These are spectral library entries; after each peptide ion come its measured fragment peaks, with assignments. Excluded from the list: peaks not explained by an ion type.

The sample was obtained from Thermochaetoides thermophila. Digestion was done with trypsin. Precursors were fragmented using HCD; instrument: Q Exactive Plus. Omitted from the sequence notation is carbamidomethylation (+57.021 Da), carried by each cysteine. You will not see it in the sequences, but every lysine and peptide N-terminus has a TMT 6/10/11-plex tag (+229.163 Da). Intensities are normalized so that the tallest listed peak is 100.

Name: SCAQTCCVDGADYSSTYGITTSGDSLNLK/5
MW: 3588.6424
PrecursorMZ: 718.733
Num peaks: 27
133.043 25 C(cam) immonium
136.075 49 Y immonium
230.170 16 cleaved tag
244.092 9 DGA internal
260.087 8 SGD internal
359.118 11 DGAD internal
376.275 100 y1
477.232 17 b2
489.359 48 y2
548.269 33 b3
586.375 17 y3-NH3
603.402 75 y3
648.333 10 a4
676.328 68 b4
716.485 16 y4
749.379 9 a5
759.369 10 b5-H2O
777.375 37 b5
803.521 19 y5
918.544 10 y6
937.406 24 b6
975.564 19 y7
1062.594 15 y8
1097.436 13 b7
1163.643 8 y9
1196.502 15 b8
1264.688 12 y10
Assignment confidence: 0.99

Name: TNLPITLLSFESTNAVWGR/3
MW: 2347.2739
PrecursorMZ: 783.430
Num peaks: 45
120.080 19 F immonium
159.091 3 W immonium
175.118 12 y1
187.144 5 IT-CO internal
207.112 10 SF-CO internal
215.139 8 IT internal
230.169 4 cleaved tag
232.140 22 y2
235.107 7 SF internal
277.117 5 FE internal
294.180 29 PIT-H2O internal
312.191 5 PIT internal
364.149 5 SFE internal
374.166 5 STNA internal
401.192 7 y3-NH3
418.218 32 y3
445.260 13 b2
517.287 14 y4
530.348 9 a3
558.343 100 b3
588.323 12 y5
655.395 4 b4
702.367 20 y6
740.485 7 a5
768.480 49 b5
803.414 23 y7
841.534 4 a6
851.517 60 b6-H2O
869.527 75 b6
873.425 4 y8-NH3
890.446 68 y8
954.617 3 a7
964.601 12 b7-H2O
982.611 46 b7
1001.476 6 y9-H2O
1002.461 4 y9-NH3
1019.488 54 y9
1095.694 17 b8
1164.716 16 b9-H2O
1166.557 36 y10
1182.726 9 b9
1235.579 6 y11-H2O
1236.573 7 y11-H2O M+1
1253.588 64 y11
1366.673 14 y12
Assignment confidence: 0.99